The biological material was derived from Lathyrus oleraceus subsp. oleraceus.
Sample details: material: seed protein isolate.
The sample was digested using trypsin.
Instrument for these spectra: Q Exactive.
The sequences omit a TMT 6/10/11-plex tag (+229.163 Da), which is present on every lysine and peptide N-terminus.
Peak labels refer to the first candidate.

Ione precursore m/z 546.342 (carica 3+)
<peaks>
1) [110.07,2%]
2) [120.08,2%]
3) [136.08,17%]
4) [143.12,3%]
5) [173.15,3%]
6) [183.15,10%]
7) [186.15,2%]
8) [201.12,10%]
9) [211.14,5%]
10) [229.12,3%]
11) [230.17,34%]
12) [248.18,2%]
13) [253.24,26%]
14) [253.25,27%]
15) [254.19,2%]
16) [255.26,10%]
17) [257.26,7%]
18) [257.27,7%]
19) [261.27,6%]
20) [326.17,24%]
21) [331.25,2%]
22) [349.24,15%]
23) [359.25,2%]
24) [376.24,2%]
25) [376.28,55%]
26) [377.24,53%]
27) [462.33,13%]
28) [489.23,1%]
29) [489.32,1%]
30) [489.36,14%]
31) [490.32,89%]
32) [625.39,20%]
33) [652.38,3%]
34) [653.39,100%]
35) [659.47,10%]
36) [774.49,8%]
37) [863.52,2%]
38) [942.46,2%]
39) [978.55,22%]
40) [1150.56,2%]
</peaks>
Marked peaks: imm(F) 120.08, imm(Y) 136.08, internal-PL-CO 183.15, internal-LD-CO 201.12, internal-PL 211.14, internal-LD 229.12, tag ion 230.17, internal-PLD 326.17, a(1) 349.24, y(1)-NH3 359.25, y(1) 376.28, b(1) 377.24, a(2) 462.33, internal-YPLD 489.23, y(2) 489.36, b(2) 490.32, a(3) 625.39, b(3) 653.39, y(4) 659.47, y(5) 774.49, b(5) 863.52, b(6) 978.55
ID: FLYPLDIGIK
Conf.: 0.99
Mods: only the fixed ones | Formula: C75[13C]8H131N13[15N]2O18 | Calculated monoisotopic mass: 1636.0006 Da | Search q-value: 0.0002 | From protein: formate--tetrahydrofolate ligase (KIW84_066450, A0A9D4WI23) | Measured neutral mass: 1636.004 Da | Order not fixed by the main ion series: P4-L5, I7-G8